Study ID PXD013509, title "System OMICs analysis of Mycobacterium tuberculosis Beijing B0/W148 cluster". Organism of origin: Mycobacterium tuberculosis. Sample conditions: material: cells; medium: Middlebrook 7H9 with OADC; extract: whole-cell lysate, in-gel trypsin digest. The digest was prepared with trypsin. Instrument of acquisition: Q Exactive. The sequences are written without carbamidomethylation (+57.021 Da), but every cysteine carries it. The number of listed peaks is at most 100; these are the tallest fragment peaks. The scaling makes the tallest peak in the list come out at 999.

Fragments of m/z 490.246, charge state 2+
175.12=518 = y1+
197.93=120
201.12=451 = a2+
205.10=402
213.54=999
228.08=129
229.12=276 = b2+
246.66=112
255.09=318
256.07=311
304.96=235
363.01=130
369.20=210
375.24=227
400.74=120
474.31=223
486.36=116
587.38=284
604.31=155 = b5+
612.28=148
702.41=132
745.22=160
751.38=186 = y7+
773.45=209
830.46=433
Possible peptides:
  VEFDLSGGR (fairly high, 90%)
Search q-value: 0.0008; Source protein: NAD-specific glutamate dehydrogenase (gdh, O53203); Location: 1157-1165; Protein's organism: Mycobacterium tuberculosis; Precursor neutral mass: 978.477 Da; Order not fixed by the main ion series: V1-E2, F3-L5, S6-G8